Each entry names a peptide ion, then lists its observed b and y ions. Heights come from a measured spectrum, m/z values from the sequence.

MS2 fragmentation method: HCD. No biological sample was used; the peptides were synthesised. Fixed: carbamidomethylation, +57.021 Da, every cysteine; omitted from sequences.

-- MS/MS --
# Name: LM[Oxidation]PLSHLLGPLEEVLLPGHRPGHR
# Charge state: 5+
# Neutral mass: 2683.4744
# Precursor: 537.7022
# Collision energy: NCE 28
#MZ | Intensity | ion
175.119 | 3 | y1
261.127 | 15 | b2
305.167 | 12 | y8+++
457.247 | 100 | y8++
466.252 | 2 | y4
489.776 | 7 | b9++
513.789 | 24 | y9++
537.302 | 96 | y14+++
538.302 | 77 | b10++
570.331 | 49 | y10++
594.844 | 9 | b11++
619.865 | 16 | y11++
659.365 | 12 | b12++
684.386 | 13 | y12++
723.887 | 27 | b13++
748.908 | 5 | y13++
773.421 | 10 | b14++
921.523 | 5 | b8

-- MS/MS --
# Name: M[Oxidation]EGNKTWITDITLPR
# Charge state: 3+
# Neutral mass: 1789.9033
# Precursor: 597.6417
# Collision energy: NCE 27
#MZ | Intensity | ion
175.119 | 2 | y1
243.655 | 1 | y4++
272.172 | 17 | y2
277.085 | 10 | b2
300.197 | 4 | y5++
334.107 | 2 | b3
357.711 | 1 | y6++
385.256 | 17 | y3
408.235 | 8 | y7++
432.189 | 16 | b7++
448.150 | 4 | b4
464.777 | 1 | y8++
486.303 | 79 | y4
488.731 | 11 | b8++
539.255 | 9 | b9++
557.816 | 1 | y9++
576.245 | 3 | b5
596.769 | 30 | b10++
599.388 | 43 | y5
608.340 | 1 | y10++
653.311 | 3 | b11++
672.388 | 2 | y11++
677.292 | 9 | b6
703.835 | 3 | b12++
714.414 | 58 | y6
729.409 | 2 | y12++
757.920 | 18 | y13++
815.462 | 100 | y7
822.441 | 6 | y14++
863.372 | 33 | b7
928.546 | 16 | y8
976.456 | 15 | b8
1077.503 | 2 | b9
1114.625 | 3 | y9
1192.530 | 8 | b10
1215.673 | 3 | y10
1305.614 | 1 | b11

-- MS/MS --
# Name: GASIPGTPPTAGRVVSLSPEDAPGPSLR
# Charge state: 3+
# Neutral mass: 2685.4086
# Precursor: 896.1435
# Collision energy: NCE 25
#MZ | Intensity | ion
129.066 | 1 | b2
175.119 | 1 | y1
216.098 | 17 | b3
313.685 | 1 | y6++
329.182 | 6 | b4
426.235 | 1 | b5
472.288 | 1 | y4
483.256 | 1 | b6
519.764 | 5 | y10++
529.309 | 1 | y5
563.280 | 1 | y11++
584.304 | 2 | b7
626.362 | 6 | y6
663.338 | 1 | y13++
697.399 | 17 | y7
724.896 | 1 | b16++
812.426 | 2 | y8
868.968 | 1 | y17++
904.487 | 1 | y18++
941.469 | 1 | y9
955.010 | 1 | y19++
995.516 | 1 | b21++
1003.537 | 5 | y20++
1031.034 | 1 | b22++
1038.521 | 7 | y10
1052.063 | 34 | y21++
1079.561 | 1 | b23++
1102.587 | 3 | y22++
1125.553 | 2 | y11
1131.098 | 8 | y23++
1179.624 | 100 | y24++
1236.166 | 1 | y25++
1238.638 | 1 | y12
1325.670 | 1 | y13
1424.738 | 1 | y14
1648.902 | 1 | b18

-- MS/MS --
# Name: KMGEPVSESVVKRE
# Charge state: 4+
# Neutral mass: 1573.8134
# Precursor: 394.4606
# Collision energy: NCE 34
#MZ | Intensity | ion
148.060 | 43 | y1
260.143 | 5 | b2
266.166 | 13 | y4++
304.162 | 12 | y2
315.700 | 5 | y5++
317.164 | 11 | b3
359.216 | 44 | y6++
377.212 | 12 | y10+++
423.738 | 12 | y7++
432.257 | 28 | y3
446.207 | 59 | b4
467.254 | 100 | y8++
516.788 | 14 | y9++
531.325 | 59 | y4
543.260 | 37 | b5
565.314 | 4 | y10++
630.393 | 18 | y5
642.328 | 2 | b6
717.425 | 63 | y6
846.468 | 7 | y7
933.500 | 9 | y8

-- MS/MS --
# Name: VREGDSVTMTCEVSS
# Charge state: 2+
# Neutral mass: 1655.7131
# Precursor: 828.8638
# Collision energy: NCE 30
#MZ | Intensity | ion
193.082 | 46 | y2
292.150 | 7 | y3
422.712 | 9 | b8++
488.232 | 7 | b9++
538.756 | 22 | b10++
557.268 | 28 | b5
618.771 | 7 | b11++
644.300 | 20 | b6
683.292 | 41 | b12++
732.827 | 8 | b13++
743.368 | 73 | b7
844.416 | 55 | b8
975.456 | 82 | b9
1076.504 | 68 | b10
1236.535 | 24 | b11
1365.577 | 100 | b12